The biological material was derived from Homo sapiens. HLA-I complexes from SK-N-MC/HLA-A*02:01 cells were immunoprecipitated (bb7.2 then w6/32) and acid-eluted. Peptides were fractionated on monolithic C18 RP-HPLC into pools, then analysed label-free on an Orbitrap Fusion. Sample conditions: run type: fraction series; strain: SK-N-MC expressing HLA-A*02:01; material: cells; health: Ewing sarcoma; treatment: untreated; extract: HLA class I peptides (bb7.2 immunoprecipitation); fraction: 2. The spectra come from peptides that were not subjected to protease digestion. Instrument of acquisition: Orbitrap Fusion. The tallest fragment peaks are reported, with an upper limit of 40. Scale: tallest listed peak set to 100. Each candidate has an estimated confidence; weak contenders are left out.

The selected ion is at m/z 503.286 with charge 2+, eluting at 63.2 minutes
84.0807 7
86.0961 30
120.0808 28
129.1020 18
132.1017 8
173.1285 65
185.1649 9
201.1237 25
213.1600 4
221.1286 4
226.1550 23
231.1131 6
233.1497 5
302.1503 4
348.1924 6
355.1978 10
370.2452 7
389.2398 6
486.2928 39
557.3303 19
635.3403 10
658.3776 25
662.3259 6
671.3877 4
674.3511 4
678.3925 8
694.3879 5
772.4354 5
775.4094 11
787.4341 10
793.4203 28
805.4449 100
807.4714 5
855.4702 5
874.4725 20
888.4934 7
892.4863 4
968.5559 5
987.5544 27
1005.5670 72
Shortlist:
* SIFTAPKEI | 99%
Modified residues: none; Chemical formula: C47H76N10O14; Calculated mass: 1004.5542 Da; Explained intensity: 72%; Bonds covered: 6 of 8; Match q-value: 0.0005; Protein match: Helicase MOV-10 (MOV10, Q9HCE1); Protein positions: 312-320; Protein's organism: Homo sapiens
Marked peaks:
84.0807 7 immonium K-NH3
86.0961 30 immonium L/I
120.0808 28 immonium F
129.1020 18 none
132.1017 8 y1
173.1285 65 a2
185.1649 9 none
201.1237 25 b2
213.1600 4 none
221.1286 4 none
226.1550 23 int PK
231.1131 6 none
233.1497 5 none
302.1503 4 none
348.1924 6 b3
355.1978 10 int PKE
370.2452 7 none
389.2398 6 y3
486.2928 39 y4
557.3303 19 y5
635.3403 10 none
658.3776 25 y6
662.3259 6 none
671.3877 4 none
674.3511 4 none
678.3925 8 none
694.3879 5 none
772.4354 5 none
775.4094 11 none
787.4341 10 y7-H2O
793.4203 28 none
805.4449 100 y7
807.4714 5 none
855.4702 5 none
874.4725 20 b8
888.4934 7 none
892.4863 4 none
968.5559 5 none
987.5544 27 none
1005.5670 72 p